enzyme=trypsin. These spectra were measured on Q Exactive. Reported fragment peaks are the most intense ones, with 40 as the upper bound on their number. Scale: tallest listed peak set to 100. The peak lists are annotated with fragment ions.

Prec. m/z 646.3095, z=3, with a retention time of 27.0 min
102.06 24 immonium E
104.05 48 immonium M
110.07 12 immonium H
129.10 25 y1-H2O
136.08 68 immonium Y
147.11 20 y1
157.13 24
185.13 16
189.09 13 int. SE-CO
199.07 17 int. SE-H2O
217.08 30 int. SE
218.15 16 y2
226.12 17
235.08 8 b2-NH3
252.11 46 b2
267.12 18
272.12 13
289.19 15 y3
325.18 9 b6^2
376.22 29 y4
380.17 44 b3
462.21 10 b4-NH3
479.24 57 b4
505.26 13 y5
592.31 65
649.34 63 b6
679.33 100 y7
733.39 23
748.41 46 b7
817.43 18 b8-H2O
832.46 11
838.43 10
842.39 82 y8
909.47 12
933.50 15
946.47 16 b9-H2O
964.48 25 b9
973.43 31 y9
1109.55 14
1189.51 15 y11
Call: NHQVIGVSEMYSSESAAK 0.99
Formula: C81H129N23O30S
Monoisotopic mass: 1935.8996 Da
Error: +3.6 ppm
Bond coverage: 13 of 17
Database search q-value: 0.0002
Residues the ladder does not order: N1-H2, I5-G6, S8-E9